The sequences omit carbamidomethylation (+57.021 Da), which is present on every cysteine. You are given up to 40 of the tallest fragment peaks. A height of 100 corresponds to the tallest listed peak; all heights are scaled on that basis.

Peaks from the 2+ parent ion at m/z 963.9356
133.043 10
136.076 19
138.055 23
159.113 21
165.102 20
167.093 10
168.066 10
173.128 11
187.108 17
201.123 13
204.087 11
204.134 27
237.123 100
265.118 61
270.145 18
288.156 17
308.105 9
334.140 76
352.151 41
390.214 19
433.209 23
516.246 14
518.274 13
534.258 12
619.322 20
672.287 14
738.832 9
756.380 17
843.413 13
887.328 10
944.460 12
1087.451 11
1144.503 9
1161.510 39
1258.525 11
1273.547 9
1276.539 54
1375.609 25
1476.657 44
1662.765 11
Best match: TYSVTVDGCTSHTGAWGK
How sure: 99%
Other contenders: none close
Modifications: only the fixed ones
Calculated monoisotopic mass: 1925.8578 Da
Error: -0.6 ppm
Source protein: Collagen alpha-1(I) chain (COL1A1, P02452)
Protein positions: 1407-1424
Observed mass: 1925.857 Da
Order taken from the database: T1-Y2, G8-C9, G14-A15, G17-K18
Assigned peaks: 133.04: imm(C(cam)), 136.08: imm(Y), 173.13: internal VT-CO, 187.11: y(2)-NH3, 201.12: internal VT, 204.13: y(2), 237.12: a(2), 265.12: b(2), 270.15: internal SVT-H2O, 288.16: internal SVT, 334.14: b(3)-H2O, 352.15: b(3), 390.21: y(3), 433.21: b(4)-H2O, 518.27: y(5), 534.26: b(5)-H2O, 619.32: y(6), 738.83: y(14)++, 756.38: y(7), 843.41: y(8), 944.46: y(9), 1161.51: y(11), 1258.53: y(12)-H2O, 1276.54: y(12), 1375.61: y(13), 1476.66: y(14), 1662.77: y(16)

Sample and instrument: Organism: Homo sapiens. Sample details: strain: primary adipose-derived stem cells; medium: StemPro E8 serum- and albumin-free medium; time: 24 h preconditioning; method: nanoUPLC C18 reversed phase, Q Exactive Plus, positive mode, label-free. MS/MS fragmentation: HCD.